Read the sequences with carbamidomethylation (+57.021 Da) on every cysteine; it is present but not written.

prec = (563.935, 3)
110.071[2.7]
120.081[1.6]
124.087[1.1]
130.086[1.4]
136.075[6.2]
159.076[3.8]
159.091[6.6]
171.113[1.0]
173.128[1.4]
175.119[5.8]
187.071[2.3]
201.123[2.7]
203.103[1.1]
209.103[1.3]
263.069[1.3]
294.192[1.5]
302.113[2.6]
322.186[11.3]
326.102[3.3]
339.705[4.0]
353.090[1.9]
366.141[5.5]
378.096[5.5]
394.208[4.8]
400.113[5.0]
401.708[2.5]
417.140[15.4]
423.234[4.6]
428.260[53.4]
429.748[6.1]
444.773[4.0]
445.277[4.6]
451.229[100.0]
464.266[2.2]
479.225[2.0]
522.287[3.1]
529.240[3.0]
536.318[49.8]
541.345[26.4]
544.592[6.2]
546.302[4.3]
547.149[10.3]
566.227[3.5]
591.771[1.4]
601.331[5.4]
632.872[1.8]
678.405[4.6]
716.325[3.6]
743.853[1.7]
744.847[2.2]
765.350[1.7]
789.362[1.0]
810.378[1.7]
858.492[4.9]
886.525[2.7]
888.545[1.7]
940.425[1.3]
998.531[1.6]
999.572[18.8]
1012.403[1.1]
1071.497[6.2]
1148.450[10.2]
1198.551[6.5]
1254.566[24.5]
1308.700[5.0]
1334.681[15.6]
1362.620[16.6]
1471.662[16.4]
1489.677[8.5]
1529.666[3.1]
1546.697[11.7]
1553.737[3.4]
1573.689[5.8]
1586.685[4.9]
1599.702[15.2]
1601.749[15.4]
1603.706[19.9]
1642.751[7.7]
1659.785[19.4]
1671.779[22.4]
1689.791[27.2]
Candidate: LSQYQEPIHLPGVR with an iron(III) ion in place of three protons (+52.911 Da) (unlocalised), high
Protein's organism: Mus musculus | Measured neutral mass: 1688.783 Da
Peak annotations: imm(H) = 110.071, imm(Y) = 136.075, a2 = 173.128, y1 = 175.119, b2 = 201.123, y6^2 = 339.705, y4 = 428.260, y8^2 = 444.773, y5 = 541.345, b9-18^2 = 566.227, y6 = 678.405, y8 = 888.545, b8 = 1012.403, y10 = 1198.551, y12-18 = 1471.662, y12 = 1489.677, parent = 1689.791

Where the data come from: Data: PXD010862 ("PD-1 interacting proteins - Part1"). Origin (species): Mus musculus. Sample conditions: material: CD4+ effector T cells; extract: Strep-Tactin affinity purification of PD-1 complexes. Proteolysis: trypsin. MS instrument: Orbitrap Fusion Lumos. Peaks come from MaxQuant's processed lists, in which most multiply charged fragments are given as 1+.